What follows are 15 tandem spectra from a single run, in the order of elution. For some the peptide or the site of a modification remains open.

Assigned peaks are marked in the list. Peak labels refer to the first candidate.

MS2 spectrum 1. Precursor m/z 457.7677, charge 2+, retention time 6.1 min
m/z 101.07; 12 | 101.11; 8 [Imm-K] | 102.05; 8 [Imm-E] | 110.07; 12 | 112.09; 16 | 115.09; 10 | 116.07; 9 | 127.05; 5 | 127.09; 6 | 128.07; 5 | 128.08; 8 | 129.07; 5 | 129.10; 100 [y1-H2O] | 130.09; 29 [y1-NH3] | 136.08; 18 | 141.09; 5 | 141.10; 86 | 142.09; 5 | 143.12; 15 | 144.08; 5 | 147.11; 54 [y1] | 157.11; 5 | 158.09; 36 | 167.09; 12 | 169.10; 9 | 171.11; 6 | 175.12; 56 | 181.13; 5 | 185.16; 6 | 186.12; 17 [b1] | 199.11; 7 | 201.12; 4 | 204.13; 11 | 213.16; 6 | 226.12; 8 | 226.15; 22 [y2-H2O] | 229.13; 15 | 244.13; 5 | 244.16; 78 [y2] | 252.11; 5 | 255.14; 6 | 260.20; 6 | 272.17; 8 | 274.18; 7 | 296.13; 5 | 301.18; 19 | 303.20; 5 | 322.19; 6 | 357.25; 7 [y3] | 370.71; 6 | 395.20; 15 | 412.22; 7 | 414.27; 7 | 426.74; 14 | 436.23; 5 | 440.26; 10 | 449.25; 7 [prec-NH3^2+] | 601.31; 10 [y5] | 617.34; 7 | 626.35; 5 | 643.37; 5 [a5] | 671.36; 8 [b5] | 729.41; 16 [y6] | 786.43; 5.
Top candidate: (cam)-KKDELPK (prob. 70%); K(cam)KDELPK (prob. 5%)
Precursor neutral mass: 913.521 Da

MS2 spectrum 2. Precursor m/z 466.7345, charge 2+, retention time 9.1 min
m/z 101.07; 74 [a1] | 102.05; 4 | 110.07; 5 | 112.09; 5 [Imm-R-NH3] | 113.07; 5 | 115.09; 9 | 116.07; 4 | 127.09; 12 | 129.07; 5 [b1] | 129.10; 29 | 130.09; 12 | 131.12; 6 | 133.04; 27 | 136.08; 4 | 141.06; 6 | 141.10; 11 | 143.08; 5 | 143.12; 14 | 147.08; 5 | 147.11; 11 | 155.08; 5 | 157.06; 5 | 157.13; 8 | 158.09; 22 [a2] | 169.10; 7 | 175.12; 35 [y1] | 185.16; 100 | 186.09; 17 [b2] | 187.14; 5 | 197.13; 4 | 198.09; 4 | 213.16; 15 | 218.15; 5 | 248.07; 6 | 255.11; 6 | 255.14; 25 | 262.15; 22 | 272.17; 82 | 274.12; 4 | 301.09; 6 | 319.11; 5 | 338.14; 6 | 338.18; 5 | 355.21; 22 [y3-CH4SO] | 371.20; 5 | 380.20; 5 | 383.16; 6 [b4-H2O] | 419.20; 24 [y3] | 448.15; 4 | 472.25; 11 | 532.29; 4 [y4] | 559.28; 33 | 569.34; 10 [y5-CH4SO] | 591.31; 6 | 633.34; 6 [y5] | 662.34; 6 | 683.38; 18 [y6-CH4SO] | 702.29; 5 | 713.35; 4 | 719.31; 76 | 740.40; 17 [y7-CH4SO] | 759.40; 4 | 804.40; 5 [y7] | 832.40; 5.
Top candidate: (cam)-AGNTLPM(ox)R (prob. 65%)
Precursor neutral mass: 931.454 Da

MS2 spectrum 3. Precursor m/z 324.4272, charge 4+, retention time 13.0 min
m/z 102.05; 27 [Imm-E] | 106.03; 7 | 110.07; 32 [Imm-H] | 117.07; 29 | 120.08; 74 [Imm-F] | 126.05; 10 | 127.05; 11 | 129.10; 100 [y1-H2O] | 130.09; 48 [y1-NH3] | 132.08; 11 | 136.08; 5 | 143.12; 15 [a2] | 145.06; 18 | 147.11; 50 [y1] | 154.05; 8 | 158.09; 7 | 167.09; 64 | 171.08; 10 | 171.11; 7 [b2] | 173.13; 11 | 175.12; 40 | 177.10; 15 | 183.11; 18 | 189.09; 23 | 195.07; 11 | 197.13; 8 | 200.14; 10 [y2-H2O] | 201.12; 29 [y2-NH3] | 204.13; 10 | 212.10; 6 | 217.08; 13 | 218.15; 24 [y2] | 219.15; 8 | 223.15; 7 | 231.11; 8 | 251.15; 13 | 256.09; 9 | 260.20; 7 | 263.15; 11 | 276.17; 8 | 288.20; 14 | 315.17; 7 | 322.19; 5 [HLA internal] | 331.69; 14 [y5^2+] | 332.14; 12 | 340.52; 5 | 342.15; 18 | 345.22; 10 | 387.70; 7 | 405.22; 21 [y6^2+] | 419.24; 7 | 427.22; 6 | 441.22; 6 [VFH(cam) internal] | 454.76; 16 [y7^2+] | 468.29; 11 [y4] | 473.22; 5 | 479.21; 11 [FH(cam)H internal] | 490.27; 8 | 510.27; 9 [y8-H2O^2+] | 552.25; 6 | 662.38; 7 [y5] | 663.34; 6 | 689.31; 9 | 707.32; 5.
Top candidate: IGSEVFH(cam)HLAK (prob. 70%)
Precursor neutral mass: 1293.680 Da

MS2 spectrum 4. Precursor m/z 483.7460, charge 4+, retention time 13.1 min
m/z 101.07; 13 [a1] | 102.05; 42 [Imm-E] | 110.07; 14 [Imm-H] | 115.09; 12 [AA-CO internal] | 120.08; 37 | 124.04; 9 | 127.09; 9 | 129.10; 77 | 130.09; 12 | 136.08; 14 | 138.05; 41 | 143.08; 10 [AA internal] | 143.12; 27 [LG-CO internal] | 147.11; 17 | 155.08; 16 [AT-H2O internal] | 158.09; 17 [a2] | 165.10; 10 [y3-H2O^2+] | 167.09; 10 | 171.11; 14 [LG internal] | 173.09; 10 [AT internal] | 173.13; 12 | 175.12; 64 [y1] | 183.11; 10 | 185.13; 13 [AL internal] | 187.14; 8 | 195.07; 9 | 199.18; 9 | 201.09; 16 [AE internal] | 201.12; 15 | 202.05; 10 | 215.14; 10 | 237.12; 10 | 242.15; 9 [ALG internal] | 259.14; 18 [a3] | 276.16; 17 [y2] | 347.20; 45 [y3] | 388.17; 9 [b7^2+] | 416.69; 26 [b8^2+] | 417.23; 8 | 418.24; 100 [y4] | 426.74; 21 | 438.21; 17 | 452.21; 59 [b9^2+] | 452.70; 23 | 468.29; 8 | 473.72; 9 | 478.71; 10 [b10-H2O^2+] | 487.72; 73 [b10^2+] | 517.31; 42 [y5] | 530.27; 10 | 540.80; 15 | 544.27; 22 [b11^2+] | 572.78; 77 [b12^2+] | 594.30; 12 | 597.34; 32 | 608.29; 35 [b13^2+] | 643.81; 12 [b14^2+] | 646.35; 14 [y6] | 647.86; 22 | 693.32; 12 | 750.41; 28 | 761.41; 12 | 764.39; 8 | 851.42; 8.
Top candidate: (cam)-AGTHDVHGAALGAAEVAATR (prob. 30%); AGTHDVH(cam)GAALGAAEVAATR (prob. 20%); AGTH(cam)DVHGAALGAAEVAATR (prob. 20%)
Precursor neutral mass: 1930.955 Da

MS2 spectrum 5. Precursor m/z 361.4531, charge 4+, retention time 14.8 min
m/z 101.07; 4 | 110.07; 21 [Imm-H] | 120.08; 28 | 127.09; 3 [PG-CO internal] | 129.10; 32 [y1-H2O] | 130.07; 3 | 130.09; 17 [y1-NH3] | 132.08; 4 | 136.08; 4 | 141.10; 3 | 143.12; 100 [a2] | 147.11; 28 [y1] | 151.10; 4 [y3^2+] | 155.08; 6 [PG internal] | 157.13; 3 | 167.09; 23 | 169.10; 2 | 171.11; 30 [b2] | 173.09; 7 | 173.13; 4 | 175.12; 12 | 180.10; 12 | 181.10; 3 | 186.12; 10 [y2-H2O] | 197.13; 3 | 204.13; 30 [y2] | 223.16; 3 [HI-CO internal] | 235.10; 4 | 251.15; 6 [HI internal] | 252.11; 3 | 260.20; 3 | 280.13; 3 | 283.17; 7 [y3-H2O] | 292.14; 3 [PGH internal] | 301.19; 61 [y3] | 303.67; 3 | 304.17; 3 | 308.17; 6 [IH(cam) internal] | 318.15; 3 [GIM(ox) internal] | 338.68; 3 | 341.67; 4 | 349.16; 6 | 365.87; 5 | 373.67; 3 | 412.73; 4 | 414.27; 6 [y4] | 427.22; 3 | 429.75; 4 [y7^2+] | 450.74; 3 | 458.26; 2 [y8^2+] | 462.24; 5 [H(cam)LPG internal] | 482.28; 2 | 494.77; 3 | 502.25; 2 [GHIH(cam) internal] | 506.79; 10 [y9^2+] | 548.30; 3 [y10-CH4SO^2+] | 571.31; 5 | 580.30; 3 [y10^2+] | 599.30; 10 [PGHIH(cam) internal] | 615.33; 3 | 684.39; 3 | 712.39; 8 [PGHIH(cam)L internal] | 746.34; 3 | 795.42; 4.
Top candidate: IGIM(ox)PGHIH(cam)LPGK (prob. 40%); IGIM(ox)PGH(cam)IHLPGK (prob. 35%)
Precursor neutral mass: 1441.783 Da

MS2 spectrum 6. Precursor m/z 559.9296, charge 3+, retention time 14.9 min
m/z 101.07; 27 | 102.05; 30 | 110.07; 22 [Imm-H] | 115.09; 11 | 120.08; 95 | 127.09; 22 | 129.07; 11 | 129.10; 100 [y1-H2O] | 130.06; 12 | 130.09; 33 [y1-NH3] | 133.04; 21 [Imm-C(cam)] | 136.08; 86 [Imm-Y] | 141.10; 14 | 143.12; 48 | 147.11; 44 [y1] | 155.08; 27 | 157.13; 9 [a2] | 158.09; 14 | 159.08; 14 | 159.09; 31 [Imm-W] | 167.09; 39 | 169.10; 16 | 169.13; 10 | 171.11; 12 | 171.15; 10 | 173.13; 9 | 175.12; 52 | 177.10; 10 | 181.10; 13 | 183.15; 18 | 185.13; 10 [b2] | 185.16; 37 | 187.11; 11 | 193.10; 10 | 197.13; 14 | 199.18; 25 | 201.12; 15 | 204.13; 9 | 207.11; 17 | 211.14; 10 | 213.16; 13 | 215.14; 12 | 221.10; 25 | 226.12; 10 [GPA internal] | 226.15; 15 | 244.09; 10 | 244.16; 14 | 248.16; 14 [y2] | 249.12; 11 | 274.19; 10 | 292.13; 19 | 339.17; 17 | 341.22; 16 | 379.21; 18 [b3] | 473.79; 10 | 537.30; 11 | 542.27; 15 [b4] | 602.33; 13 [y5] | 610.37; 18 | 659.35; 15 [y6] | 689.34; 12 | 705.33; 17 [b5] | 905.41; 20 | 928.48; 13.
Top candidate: LAH(cam)YYPGC(cam)GPAWTK (prob. 40%); (cam)-LAHYYPGC(cam)GPAWTK (prob. 35%)
Precursor neutral mass: 1676.767 Da

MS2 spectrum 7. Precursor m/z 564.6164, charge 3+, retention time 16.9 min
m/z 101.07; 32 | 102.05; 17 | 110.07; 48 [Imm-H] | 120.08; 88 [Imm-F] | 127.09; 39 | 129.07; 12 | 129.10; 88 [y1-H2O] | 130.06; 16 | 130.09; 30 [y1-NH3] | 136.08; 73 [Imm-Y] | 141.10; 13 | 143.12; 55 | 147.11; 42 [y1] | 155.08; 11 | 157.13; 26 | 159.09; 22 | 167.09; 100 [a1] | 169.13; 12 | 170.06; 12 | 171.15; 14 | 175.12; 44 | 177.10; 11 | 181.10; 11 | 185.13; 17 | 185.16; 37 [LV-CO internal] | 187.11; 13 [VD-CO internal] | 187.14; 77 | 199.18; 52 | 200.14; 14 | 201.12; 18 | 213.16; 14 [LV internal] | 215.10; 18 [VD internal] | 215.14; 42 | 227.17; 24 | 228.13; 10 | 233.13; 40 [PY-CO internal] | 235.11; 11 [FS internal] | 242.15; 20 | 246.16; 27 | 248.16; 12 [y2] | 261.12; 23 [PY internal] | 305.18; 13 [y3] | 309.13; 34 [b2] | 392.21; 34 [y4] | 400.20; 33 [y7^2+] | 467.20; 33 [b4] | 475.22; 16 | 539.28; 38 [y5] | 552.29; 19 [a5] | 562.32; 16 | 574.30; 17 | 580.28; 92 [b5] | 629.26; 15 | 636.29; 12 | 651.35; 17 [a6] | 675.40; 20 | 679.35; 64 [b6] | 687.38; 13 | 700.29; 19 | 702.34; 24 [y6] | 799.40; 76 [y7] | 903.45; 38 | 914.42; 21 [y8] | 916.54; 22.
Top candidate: (cam)-HNTGLVVDPYFSGTK (prob. 45%); H(cam)NTGLVVDPYFSGTK (prob. 30%)
Precursor neutral mass: 1690.827 Da

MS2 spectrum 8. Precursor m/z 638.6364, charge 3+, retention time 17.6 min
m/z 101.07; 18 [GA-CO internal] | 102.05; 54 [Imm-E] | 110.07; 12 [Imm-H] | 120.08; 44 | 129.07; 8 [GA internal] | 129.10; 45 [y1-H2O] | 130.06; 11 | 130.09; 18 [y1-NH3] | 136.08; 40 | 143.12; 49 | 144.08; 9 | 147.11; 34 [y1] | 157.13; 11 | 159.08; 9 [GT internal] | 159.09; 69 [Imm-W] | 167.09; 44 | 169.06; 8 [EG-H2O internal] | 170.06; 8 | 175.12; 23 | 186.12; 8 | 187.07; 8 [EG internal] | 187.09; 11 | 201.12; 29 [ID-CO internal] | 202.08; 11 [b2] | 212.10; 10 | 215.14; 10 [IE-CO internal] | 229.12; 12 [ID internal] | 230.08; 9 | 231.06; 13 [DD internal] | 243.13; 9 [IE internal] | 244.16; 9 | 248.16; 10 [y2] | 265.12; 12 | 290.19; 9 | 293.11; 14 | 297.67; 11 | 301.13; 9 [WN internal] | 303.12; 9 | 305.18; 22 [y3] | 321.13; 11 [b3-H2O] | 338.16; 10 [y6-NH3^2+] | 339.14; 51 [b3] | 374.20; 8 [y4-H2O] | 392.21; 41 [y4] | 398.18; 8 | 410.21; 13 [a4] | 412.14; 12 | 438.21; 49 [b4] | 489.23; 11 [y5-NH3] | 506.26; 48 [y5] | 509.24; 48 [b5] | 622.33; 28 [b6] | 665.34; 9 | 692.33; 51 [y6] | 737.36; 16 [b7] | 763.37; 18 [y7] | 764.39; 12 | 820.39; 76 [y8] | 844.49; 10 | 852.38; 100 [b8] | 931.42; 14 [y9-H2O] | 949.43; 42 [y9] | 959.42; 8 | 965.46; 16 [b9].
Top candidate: (cam)-GSHVAIDDIEGAWNSGTK (prob. 40%); GSH(cam)VAIDDIEGAWNSGTK (prob. 30%)
Precursor neutral mass: 1912.887 Da

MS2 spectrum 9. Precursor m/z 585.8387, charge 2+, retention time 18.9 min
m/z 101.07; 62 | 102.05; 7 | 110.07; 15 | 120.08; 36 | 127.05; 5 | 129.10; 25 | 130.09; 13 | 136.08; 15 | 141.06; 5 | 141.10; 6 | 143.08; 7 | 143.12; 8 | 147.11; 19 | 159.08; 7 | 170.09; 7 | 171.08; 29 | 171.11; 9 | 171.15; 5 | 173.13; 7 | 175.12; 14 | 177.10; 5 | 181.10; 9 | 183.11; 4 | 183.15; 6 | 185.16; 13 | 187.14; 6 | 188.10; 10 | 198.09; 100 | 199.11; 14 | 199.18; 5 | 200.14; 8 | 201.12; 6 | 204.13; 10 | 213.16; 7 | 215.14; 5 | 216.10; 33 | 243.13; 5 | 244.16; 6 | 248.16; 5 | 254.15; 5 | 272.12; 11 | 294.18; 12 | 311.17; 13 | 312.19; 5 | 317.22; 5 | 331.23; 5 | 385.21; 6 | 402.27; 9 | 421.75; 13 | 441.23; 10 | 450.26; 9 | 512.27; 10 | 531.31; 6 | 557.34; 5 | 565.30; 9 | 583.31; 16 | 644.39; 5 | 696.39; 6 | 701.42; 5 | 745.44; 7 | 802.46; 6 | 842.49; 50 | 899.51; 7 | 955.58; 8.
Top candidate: none found
Precursor neutral mass: 1169.663 Da

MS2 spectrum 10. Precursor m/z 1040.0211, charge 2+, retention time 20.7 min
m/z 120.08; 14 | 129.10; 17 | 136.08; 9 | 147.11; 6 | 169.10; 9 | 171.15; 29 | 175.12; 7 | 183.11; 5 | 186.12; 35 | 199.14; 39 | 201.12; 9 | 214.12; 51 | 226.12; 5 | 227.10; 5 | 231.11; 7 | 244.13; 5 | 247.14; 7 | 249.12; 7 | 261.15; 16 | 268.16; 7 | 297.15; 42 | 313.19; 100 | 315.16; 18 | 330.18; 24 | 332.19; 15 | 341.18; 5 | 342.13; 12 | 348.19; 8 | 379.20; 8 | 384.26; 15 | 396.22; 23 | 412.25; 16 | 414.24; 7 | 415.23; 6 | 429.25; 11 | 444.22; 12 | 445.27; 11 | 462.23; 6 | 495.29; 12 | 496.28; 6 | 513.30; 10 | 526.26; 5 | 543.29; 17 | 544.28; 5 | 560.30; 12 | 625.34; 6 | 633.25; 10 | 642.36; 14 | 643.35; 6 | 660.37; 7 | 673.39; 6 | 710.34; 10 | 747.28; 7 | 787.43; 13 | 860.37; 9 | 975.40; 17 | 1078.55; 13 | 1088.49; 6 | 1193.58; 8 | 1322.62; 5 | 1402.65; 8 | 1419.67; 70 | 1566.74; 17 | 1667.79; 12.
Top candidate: unassigned
Precursor neutral mass: 2078.028 Da

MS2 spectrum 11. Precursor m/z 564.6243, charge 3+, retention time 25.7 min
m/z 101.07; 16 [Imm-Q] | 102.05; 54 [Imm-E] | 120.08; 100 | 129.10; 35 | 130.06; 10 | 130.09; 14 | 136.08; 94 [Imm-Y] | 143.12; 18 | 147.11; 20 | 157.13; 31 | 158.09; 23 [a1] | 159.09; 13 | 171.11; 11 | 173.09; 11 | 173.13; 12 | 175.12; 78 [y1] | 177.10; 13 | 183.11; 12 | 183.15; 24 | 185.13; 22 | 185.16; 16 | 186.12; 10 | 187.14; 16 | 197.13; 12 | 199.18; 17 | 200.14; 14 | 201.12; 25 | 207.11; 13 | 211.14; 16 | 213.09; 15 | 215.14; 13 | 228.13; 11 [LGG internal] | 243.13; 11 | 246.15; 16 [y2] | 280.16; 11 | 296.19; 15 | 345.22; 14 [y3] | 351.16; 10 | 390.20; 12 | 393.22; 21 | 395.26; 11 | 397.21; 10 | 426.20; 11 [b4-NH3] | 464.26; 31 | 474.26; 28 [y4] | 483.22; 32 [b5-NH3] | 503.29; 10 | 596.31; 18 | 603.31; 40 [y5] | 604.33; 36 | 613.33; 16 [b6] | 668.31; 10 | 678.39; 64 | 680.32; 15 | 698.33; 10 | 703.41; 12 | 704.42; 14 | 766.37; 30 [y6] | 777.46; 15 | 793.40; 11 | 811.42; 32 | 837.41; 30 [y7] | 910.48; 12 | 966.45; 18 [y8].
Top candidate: (cam)-QSLGGLIEAYEEVAR (prob. 55%)
Precursor neutral mass: 1690.851 Da

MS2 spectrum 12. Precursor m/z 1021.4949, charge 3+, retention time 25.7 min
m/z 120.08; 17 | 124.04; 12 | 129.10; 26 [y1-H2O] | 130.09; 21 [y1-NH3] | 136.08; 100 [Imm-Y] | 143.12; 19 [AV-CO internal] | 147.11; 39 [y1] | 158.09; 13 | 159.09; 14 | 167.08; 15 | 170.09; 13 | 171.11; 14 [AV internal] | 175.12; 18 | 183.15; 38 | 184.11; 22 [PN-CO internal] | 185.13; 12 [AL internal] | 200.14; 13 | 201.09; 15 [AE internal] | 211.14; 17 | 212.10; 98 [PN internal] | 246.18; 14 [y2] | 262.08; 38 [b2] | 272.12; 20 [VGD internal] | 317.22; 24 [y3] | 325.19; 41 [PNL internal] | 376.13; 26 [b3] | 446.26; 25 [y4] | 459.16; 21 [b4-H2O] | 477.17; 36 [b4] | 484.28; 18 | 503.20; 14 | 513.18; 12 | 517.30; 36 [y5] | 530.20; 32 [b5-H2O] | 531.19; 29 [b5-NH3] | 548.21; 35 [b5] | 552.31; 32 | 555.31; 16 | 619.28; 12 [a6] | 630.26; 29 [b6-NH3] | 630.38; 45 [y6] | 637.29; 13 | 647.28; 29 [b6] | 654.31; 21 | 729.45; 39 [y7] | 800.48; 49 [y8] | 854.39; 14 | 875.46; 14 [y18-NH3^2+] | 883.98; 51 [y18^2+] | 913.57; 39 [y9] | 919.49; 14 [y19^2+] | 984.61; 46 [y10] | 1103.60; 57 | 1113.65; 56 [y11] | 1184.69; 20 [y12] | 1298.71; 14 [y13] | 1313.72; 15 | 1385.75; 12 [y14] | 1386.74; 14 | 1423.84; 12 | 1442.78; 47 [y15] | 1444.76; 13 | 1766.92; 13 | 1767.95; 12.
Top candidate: (cam)-GM(ox)NTAVGDEGGYAPNLGSNAEALAVIAEAVK (prob. 85%)
Backbone bonds with an ion: 22 of 30; Precursor neutral mass: 3061.463 Da

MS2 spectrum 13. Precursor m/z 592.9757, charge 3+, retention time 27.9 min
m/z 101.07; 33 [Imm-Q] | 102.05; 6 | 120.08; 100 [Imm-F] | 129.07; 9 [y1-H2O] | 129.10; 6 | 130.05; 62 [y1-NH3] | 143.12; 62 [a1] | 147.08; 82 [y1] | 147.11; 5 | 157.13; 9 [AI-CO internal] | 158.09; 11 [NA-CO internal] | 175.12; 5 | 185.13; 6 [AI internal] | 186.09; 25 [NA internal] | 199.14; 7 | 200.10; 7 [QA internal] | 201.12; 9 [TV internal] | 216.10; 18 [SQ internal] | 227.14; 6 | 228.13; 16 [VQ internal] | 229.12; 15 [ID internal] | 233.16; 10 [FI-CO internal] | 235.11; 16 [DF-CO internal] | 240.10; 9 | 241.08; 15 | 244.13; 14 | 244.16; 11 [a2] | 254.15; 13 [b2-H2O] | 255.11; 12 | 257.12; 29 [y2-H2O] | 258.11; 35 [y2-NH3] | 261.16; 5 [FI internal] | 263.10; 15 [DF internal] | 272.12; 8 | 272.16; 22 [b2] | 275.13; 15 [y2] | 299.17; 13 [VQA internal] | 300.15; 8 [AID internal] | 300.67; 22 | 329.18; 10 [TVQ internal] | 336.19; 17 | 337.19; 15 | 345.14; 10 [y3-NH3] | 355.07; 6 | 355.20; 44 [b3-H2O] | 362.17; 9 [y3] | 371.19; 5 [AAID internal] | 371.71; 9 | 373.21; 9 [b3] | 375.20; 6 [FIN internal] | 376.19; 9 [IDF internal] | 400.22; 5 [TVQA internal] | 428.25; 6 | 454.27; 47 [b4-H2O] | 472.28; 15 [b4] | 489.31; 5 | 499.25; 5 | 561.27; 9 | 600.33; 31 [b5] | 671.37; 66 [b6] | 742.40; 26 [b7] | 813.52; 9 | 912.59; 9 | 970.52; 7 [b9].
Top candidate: (cam)-ITTVQAAIDFINASQQ (prob. 75%)
Precursor neutral mass: 1775.905 Da

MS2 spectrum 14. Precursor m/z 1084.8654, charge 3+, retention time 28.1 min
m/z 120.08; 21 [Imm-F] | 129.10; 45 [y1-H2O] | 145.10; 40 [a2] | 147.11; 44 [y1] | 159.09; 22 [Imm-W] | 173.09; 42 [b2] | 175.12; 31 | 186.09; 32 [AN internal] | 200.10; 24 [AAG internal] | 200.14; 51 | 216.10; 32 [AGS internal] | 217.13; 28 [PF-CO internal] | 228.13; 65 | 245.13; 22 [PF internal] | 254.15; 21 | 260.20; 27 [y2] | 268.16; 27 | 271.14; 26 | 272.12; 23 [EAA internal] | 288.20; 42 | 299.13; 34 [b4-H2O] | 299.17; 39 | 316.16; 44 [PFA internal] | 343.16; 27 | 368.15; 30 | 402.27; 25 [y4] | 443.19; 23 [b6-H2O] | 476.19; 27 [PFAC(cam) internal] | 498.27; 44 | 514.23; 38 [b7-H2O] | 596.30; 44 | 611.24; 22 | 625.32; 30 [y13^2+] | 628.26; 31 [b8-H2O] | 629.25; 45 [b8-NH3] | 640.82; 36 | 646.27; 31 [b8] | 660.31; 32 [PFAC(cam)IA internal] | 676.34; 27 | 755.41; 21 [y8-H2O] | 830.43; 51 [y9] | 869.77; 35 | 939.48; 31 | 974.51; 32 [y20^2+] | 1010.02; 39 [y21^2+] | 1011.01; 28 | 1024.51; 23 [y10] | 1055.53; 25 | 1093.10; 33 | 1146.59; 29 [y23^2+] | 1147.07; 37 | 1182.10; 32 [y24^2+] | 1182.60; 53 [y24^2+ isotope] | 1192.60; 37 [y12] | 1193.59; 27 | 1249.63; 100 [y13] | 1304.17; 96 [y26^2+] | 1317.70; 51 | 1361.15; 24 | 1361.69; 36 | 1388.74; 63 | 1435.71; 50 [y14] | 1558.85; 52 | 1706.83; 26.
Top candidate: TAGSSGANPFAC(cam)IAAGIASLWGPAH(cam)GGANEAALK (prob. 40%)
Precursor neutral mass: 3251.574 Da

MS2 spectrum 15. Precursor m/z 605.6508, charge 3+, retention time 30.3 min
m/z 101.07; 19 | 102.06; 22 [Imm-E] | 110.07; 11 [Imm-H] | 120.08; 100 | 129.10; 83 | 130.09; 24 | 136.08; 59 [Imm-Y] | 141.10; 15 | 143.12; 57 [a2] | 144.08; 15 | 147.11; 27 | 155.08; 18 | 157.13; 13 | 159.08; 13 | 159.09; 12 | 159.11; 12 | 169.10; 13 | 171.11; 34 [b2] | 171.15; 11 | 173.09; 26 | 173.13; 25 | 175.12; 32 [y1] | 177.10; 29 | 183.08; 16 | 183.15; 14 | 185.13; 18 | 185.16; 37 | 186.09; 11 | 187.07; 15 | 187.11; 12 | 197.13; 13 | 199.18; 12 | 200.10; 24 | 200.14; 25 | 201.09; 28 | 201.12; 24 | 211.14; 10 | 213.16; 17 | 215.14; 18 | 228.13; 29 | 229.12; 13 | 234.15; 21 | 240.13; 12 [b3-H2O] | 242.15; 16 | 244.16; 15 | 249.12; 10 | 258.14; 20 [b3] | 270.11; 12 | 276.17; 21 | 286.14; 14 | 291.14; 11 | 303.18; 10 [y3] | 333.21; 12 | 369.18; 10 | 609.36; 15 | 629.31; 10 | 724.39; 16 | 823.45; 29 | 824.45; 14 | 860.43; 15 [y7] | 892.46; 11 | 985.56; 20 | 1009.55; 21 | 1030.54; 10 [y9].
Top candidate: VASLEGEVLGSYLH(cam)GAR (prob. 35%)
Precursor neutral mass: 1813.931 Da

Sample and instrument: The enzyme used for digestion was trypsin. Instrument and fragmentation method: Q Exactive HF, HCD.